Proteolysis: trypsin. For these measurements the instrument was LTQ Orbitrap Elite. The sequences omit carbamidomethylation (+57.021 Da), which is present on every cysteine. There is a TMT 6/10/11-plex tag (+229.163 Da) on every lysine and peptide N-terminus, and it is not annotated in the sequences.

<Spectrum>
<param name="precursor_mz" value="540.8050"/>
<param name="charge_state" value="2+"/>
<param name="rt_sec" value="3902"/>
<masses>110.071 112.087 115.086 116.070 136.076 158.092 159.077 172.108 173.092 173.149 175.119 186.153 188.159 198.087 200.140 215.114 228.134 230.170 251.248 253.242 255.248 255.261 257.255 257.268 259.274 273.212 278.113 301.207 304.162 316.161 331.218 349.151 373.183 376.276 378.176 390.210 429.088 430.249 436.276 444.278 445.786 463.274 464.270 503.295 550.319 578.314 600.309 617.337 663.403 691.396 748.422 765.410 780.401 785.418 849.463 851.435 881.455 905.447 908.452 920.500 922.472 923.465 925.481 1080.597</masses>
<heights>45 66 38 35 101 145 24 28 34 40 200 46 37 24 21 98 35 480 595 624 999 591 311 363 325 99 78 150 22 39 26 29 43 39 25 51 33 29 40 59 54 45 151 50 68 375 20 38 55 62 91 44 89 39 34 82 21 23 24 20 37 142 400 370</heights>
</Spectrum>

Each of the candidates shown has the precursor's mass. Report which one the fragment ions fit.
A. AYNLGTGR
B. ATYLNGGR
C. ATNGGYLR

The answer is AYNLGTGR, option A. b and y ions with a match: 11 for A, 4 for B and 3 for C.

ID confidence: almost certain
What each peak is:
imm(R-NH3): 112.09
imm(Y): 136.08
y1-NH3: 158.09
y1: 175.12
y2-NH3: 215.11
cleaved tag: 230.17
a1: 273.21
b1: 301.21
y3-NH3: 316.16
y4-NH3: 373.18
y4: 390.21
a2: 436.28
b2: 464.27
y5: 503.30
a3: 550.32
b3: 578.31
y6-NH3: 600.31
y6: 617.34
a4: 663.40
b4: 691.40
b5: 748.42
y7: 780.40
b6: 849.46
parent: 1080.60